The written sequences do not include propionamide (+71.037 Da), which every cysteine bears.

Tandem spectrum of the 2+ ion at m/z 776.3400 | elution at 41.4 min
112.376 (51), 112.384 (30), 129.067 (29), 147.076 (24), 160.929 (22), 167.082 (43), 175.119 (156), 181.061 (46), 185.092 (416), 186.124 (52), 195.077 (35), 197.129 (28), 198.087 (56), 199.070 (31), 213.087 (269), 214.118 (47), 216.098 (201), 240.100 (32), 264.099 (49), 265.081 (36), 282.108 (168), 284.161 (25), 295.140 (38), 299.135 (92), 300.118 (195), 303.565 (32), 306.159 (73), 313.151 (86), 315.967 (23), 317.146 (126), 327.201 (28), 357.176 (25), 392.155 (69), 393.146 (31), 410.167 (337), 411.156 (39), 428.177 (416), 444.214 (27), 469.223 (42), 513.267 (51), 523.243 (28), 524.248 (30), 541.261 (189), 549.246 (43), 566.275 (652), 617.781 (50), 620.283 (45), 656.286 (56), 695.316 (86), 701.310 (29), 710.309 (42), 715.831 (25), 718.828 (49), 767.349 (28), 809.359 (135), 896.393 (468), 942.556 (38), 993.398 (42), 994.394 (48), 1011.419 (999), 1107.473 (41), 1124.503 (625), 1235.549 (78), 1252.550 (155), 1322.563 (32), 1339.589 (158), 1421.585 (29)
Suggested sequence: DPSQIDSNEPYMR
Chance of being right: 99%
Monoisotopic mass: 1550.6671 Da
Mass error: -1.1 ppm
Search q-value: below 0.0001
Protein: Eukaryotic translation initiation factor 3 subunit I (EIF3I, Q5E966)
Species: Bos taurus
Residues whose order the peaks leave open: none
Peak annotations:
175.119	y1
185.092	a2
195.077	b2-H2O
198.087	int(SQ-H2O)
213.087	b2
216.098	int(SQ)
282.108	b3-H2O
295.140	int(PSQ-H2O)
300.118	b3
306.159	y2
313.151	int(PSQ)
357.176	int(QID)
410.167	b4-H2O
428.177	b4
469.223	y3
513.267	a5
541.261	b5
549.246	y4-NH3
566.275	y4
617.781	y10-H2O(2+)
656.286	b6
695.316	y5
710.309	y12-NH3(2+)
718.828	y12(2+)
809.359	y6
896.393	y7
994.394	y8-NH3
1011.419	y8
1107.473	y9-NH3
1124.503	y9
1252.550	y10
1322.563	y11-NH3
1339.589	y11

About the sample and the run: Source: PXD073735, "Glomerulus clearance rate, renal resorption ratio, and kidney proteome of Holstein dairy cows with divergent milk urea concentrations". organism=Bos taurus. Recorded for this sample: strain: German Holstein; material: kidney cortex and medulla; medium: total mixed ration, 15% crude protein. Peptides were generated by digestion with trypsin. Instrument for these spectra: Q Exactive HF.